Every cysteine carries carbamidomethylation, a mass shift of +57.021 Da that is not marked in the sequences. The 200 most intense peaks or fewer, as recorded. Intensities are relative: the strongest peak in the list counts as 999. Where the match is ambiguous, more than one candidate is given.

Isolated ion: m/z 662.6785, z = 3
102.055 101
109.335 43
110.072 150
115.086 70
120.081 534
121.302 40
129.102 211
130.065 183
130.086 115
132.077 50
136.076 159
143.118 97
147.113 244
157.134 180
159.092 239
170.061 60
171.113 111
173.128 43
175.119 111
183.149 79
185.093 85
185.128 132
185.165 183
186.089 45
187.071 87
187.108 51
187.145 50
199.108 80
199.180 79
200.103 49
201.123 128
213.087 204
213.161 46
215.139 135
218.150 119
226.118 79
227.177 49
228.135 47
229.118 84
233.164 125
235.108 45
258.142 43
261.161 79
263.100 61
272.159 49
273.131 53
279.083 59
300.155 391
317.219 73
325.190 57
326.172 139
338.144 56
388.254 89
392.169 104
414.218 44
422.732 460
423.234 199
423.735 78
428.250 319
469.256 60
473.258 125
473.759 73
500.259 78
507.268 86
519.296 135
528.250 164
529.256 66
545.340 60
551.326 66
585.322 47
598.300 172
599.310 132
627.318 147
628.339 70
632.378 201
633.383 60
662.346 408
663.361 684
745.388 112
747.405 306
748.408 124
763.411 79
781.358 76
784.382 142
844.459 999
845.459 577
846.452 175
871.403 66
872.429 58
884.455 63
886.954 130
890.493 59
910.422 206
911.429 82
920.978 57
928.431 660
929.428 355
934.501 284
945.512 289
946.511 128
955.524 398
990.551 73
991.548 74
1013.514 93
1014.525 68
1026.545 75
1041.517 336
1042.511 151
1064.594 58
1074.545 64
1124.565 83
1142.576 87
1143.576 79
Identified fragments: 102.055 imm. E | 110.072 imm. H | 120.081 imm. F | 129.102 y1-H2O | 130.086 y1-NH3 | 143.118 GI-CO internal | 147.113 y1 | 159.092 imm. W | 171.113 GI internal | 185.093 PD-CO internal | 187.145 IT-CO internal | 199.108 TP internal | 201.123 y2-NH3 | 213.087 PD internal | 215.139 IT internal | 218.150 y2 | 229.118 DI internal | 233.164 a2 | 261.161 b2 | 272.159 GIT internal | 317.219 y3 | 326.172 PDI internal | 338.144 AHE internal | 388.254 y4 | 414.218 y8-NH3++ | 422.732 y8++ | 423.234 y8++ M+1 | 423.735 y8++ M+2 | 469.256 b4 | 473.258 y9++ | 473.759 y9++ M+1 | 519.296 y5 | 528.250 PDIMA internal | 529.256 PDIMA internal M+1 | 598.300 b5 | 627.318 PDIMAV internal | 632.378 y6 | 633.383 y6 M+1 | 747.405 y7 | 748.408 y7 M+1 | 784.382 b6 | 844.459 y8 | 845.459 y8 M+1 | 871.403 b7 | 910.422 b8-H2O | 911.429 b8-H2O M+1 | 928.431 b8 | 929.428 b8 M+1 | 945.512 y9 | 946.511 y9 M+1 | 1041.517 b9 | 1124.565 b10-H2O | 1142.576 b10 | 1143.576 b10 M+1
Peptide candidates:
  LFAHEWSGITPDIMAVAK - very high
Mods: none; Cleavages seen: 15 of 17; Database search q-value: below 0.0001; Order not shown by the fragments: L1-F2, A3-H4

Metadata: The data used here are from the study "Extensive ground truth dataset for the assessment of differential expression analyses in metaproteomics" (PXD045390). Proteolysis was carried out with trypsin. The mass spectrometer used was Orbitrap Exploris 480, with HCD as the fragmentation method.